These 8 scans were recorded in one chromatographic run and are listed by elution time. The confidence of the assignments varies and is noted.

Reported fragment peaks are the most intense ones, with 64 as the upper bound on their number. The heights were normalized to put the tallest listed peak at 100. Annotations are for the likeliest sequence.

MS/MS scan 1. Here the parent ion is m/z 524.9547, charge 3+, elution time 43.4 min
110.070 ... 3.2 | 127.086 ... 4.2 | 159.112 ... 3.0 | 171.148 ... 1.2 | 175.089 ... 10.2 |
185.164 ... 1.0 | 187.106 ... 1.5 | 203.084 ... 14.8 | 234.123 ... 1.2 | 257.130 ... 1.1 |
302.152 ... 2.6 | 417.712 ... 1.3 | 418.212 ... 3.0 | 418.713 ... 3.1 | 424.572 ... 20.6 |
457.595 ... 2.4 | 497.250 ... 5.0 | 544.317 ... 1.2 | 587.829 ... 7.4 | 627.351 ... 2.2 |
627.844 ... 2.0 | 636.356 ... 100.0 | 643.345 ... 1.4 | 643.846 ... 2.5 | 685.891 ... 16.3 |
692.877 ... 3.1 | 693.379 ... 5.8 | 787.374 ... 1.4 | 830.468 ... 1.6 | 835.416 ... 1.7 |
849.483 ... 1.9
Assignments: a2 at 175.089; b2 at 203.084; b3 at 302.152; y12(3+) at 424.572; y13(3+) at 457.595; y10(2+) at 544.317; y11(2+) at 587.829; y12-H2O(2+) at 627.351; y12-NH3(2+) at 627.844; y12(2+) at 636.356; y13(2+) at 685.891; y8 at 830.468
Best hit: AMVPSTRPASSIISR (probable)

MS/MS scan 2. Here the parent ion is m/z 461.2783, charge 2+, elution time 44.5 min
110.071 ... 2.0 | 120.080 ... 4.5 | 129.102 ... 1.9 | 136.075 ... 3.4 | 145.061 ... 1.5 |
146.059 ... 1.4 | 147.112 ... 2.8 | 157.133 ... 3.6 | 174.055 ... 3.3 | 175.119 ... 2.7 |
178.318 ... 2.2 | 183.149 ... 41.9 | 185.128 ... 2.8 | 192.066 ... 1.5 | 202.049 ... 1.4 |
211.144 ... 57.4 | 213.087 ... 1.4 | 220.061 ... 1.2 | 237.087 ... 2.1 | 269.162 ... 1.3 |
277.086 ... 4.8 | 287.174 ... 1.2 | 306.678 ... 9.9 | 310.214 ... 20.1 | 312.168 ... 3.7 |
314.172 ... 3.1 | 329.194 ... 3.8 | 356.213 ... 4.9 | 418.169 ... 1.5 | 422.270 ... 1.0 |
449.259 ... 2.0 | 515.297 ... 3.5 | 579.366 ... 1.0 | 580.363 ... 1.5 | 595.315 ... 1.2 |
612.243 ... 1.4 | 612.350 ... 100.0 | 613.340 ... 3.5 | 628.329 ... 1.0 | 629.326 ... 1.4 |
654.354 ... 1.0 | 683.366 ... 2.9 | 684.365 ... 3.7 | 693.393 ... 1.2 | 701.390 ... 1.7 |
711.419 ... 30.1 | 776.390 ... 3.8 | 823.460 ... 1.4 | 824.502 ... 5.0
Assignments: y1 at 175.119; a2 at 183.149; b2 at 211.144; y6(2+) at 306.678; b3 at 310.214; y3-NH3 at 312.168; y3 at 329.194; y7(2+) at 356.213; y5 at 515.297; y6-NH3 at 595.315; y6 at 612.350; y7 at 711.419; y8 at 824.502
Best hit: PIVPSVPGR (secure)

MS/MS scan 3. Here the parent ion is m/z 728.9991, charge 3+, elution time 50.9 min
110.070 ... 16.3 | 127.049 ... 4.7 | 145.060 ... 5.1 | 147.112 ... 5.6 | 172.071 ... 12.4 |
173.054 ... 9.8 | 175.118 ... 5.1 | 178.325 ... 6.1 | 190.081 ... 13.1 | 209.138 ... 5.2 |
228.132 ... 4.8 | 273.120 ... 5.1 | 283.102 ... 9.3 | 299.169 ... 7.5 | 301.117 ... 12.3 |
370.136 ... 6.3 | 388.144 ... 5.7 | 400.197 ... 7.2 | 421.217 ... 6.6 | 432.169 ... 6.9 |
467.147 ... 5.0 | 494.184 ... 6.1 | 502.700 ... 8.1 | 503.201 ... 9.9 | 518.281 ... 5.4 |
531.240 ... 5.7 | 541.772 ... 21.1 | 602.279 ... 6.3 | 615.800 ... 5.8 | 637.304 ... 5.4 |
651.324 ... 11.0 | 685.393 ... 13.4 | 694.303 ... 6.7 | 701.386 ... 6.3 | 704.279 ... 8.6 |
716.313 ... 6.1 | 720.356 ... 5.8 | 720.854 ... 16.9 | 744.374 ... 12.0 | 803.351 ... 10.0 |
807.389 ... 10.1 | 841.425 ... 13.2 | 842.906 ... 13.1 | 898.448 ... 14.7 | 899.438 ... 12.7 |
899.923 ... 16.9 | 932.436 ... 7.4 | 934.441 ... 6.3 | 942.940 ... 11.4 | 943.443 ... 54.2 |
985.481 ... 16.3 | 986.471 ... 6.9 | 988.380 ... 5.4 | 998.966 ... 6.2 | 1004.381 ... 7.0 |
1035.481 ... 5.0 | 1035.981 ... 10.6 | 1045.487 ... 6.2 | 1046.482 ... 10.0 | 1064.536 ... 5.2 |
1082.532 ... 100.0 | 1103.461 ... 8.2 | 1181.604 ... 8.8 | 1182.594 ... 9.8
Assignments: imm. H at 110.070; a2 at 145.060; y1 at 147.112; b2 at 173.054; a3 at 273.120; b3-H2O at 283.102; b3 at 301.117; b4-H2O at 370.136; b4 at 388.144; int(YHV) at 400.197; y7(2+) at 421.217; int(MYH) at 432.169; b9-NH3(2+) at 494.184; b9(2+) at 502.700; b9(2+) 13C at 503.201; y4 at 518.281; int(MYHV) at 531.240; y10(2+) at 541.772; y12-NH3(2+) at 651.324; y6 at 744.374; y7 at 841.425; y8 at 898.448; y16(2+) at 899.438; y17-NH3(2+) at 934.441; y17(2+) at 942.940; y9 at 985.481; b9 at 1004.381; y19(2+) at 1035.481; y19(2+) 13C at 1035.981; y10-H2O at 1064.536; y10 at 1082.532; b10 at 1103.461; y11 at 1181.604
Best hit: N[Deamidated]GQSNAMYHVPSGPPEEIEK (probable); else NGQ[Deamidated]SNAMYHVPSGPPEEIEK (outside chance)
The peaks do not settle the modification site.
Protein match: tRNA (guanine(26)-N(2))-dimethyltransferase (FGENESH: predicted gene_15.164, A0A0K3CQN6)

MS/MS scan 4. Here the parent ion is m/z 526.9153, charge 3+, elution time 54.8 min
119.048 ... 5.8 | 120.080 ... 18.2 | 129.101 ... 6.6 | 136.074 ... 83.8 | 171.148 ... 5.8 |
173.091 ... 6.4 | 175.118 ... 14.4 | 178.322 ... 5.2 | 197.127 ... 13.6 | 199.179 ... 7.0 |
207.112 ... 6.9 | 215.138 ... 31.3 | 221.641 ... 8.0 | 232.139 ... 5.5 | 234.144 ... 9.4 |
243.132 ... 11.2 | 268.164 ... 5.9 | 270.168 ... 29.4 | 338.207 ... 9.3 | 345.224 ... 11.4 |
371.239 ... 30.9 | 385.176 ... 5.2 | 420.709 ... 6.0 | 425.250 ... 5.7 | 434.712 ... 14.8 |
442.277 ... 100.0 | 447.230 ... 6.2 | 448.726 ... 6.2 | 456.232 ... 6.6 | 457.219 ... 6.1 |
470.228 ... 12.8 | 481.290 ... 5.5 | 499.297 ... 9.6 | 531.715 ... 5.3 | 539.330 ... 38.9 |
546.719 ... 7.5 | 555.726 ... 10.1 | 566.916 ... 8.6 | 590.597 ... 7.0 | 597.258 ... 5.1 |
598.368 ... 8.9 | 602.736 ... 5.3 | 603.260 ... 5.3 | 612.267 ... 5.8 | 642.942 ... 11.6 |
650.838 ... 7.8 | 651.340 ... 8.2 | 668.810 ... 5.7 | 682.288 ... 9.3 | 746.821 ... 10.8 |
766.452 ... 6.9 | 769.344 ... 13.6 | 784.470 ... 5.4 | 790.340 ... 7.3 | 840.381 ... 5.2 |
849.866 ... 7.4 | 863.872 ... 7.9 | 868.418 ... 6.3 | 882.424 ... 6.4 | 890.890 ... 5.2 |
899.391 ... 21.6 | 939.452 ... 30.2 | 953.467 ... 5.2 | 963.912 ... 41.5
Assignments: y1 at 175.118; a2 at 215.138; b2 at 243.132; b3-H2O at 338.207; y3 at 371.239; y8-NH3(2+) at 456.232; y4-H2O at 481.290; y4 at 499.297; y9-H2O(2+) at 546.719; y9(2+) at 555.726; y5 at 598.368; y10-H2O(2+) at 603.260; y10(2+) at 612.267; y11(2+) at 668.810
Best hit: EILIEESNVQPVR and an iron(III) ion in place of three protons (+52.911 Da), position not fixed by the fragments (probable)

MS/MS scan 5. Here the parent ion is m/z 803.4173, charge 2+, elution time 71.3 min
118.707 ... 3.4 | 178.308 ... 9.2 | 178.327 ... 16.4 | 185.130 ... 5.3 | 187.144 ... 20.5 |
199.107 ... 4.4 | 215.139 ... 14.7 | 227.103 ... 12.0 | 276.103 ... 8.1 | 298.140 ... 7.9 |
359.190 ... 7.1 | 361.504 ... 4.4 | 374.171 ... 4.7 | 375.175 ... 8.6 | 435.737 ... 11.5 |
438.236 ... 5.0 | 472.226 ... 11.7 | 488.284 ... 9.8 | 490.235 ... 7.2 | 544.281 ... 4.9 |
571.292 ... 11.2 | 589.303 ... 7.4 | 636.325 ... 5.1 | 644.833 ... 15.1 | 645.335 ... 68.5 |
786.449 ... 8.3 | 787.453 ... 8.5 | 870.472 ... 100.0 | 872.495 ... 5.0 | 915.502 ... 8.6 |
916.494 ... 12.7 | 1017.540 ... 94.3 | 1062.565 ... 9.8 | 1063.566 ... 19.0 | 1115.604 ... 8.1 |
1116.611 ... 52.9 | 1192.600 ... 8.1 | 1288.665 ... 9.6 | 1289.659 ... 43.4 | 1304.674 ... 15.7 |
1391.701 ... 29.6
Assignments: a2 at 187.144; b2 at 215.139; int(SGM) at 276.103; b4 at 359.190; y7(2+) at 435.737; b5-H2O at 472.226; b5 at 490.235; b6-H2O at 571.292; b6 at 589.303; y7 at 870.472; y8 at 1017.540; y9 at 1116.611; y11 at 1304.674; y12 at 1391.701
Best hit: TLSGMVFPQEEIVR (probable)

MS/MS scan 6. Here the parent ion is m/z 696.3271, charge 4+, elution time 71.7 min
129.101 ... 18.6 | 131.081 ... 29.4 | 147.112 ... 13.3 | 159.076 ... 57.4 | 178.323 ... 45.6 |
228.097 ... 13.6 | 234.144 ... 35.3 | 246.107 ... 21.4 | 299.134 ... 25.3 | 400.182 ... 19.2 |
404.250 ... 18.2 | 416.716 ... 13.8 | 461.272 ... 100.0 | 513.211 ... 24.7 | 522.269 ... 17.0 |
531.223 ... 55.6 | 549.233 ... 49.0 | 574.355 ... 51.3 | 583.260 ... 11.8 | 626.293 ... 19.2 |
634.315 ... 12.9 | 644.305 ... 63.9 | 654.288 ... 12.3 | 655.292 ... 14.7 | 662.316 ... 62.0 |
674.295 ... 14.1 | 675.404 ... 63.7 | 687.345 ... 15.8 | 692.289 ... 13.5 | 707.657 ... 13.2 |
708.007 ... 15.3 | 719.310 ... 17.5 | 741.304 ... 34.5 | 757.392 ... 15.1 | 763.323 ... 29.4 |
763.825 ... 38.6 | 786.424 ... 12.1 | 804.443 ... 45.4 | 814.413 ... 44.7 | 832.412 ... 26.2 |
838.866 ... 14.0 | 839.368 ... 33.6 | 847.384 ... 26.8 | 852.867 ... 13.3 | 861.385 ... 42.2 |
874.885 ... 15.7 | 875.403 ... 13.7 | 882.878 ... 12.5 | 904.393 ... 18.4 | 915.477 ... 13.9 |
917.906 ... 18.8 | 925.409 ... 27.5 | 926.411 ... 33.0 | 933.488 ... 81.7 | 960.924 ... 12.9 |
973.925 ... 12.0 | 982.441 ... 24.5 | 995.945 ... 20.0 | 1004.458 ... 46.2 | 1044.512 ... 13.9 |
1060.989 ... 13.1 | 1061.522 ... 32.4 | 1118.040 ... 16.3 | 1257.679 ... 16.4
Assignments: nothing assigned
Best hit: unassigned

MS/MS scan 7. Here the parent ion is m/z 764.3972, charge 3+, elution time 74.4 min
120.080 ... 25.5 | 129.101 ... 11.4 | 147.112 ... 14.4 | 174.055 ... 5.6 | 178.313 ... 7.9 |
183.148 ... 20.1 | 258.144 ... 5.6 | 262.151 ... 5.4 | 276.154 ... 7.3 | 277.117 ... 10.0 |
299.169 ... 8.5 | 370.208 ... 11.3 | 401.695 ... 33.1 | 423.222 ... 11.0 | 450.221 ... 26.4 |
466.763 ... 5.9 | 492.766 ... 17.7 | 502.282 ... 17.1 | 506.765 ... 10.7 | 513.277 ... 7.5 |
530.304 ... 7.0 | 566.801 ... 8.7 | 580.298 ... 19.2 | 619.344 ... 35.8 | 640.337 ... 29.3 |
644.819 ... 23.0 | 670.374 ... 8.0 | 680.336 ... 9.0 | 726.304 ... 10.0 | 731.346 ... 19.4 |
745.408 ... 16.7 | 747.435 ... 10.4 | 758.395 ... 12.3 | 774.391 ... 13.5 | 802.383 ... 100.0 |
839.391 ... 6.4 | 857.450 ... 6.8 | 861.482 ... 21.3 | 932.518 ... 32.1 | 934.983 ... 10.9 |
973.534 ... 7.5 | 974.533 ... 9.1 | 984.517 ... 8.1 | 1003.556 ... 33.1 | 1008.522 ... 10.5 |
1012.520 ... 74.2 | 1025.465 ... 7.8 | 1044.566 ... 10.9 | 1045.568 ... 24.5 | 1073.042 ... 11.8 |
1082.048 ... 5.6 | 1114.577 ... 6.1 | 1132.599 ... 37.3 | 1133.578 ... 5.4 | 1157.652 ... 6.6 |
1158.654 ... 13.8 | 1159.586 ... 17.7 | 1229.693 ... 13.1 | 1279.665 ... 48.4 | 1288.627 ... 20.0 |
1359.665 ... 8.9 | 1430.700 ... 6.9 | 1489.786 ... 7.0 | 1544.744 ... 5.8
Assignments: imm. F at 120.080; y1-H2O at 129.101; y1 at 147.112; y2-H2O at 258.144; y2 at 276.154; int(FE) at 277.117; b7(2+) at 401.695; y3 at 423.222; b8(2+) at 450.221; y8(2+) at 466.763; y9(2+) at 502.282; b9(2+) at 506.765; b5 at 513.277; y10(2+) at 566.801; b10(2+) at 580.298; y5 at 619.344; y11(2+) at 640.337; b11(2+) at 644.819; b12(2+) at 680.336; b6 at 731.346; y13(2+) at 745.408; y6 at 747.435; prec-H2O(3+) at 758.395; a7 at 774.391; b7 at 802.383; y7 at 861.482; y8 at 932.518; b17(2+) at 934.983; y9 at 1003.556; b18(2+) at 1008.522; b9 at 1012.520; b19(2+) at 1073.042; y10-H2O at 1114.577; y10 at 1132.599; b10 at 1159.586; y11 at 1279.665; b11 at 1288.627; b12 at 1359.665; b13 at 1430.700; b14 at 1544.744
Best hit: RGALDW[Dioxidation]APIFEAANKPVFEK (probable)

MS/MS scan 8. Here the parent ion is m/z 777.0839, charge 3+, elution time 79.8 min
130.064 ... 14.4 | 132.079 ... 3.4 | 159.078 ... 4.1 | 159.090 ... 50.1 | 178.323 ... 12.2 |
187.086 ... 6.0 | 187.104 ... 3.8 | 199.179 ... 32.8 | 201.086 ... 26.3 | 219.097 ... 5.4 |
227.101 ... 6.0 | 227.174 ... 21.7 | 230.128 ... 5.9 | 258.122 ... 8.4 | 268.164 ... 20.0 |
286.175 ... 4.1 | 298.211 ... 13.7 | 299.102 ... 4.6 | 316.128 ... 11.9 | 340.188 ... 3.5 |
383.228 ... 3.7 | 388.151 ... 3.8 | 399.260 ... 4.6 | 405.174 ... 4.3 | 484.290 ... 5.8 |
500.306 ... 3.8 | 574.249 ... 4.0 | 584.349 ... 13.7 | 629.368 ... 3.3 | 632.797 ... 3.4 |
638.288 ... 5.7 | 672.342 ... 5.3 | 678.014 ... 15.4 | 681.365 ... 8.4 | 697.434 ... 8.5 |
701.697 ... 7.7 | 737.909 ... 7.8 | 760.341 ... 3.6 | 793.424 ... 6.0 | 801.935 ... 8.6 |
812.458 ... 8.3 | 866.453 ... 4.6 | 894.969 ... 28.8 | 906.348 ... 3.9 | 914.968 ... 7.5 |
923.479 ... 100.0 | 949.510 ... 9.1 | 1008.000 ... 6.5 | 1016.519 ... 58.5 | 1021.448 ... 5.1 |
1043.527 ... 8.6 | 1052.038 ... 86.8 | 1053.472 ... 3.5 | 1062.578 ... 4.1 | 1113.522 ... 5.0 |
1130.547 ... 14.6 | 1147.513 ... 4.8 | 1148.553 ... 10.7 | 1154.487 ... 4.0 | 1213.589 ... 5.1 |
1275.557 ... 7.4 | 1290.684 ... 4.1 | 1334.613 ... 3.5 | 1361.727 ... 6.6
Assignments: imm. W at 159.090; a2 at 199.179; b2 at 227.174; int(AW-CO) at 230.128; int(AW) at 258.122; b3 at 298.211; b4 at 484.290; y5 at 584.349; y18(3+) at 678.014; y12(2+) at 681.365; y6 at 697.434; y19(3+) at 701.697; y13(2+) at 737.909; y14-NH3(2+) at 793.424; y14(2+) at 801.935; y7 at 812.458; y15(2+) at 866.453; y16(2+) at 894.969; y17-NH3(2+) at 914.968; y17(2+) at 923.479; y8 at 949.510; y18-NH3(2+) at 1008.000; y18(2+) at 1016.519; y19-NH3(2+) at 1043.527; y19(2+) at 1052.038; y11 at 1290.684; y12 at 1361.727
Best hit: LIAWGGEQIANNLHDLPALQR (secure)

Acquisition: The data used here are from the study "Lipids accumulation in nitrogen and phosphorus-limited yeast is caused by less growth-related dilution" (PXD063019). Organisms in this study: Yarrowia lipolytica and Rhodotorula toruloides. Conditions of this sample: strain: IFO0880; material: cells; method: label-free data-dependent acquisition, Orbitrap Fusion Lumos. Digested with trypsin. The experiment used HCD for fragmentation.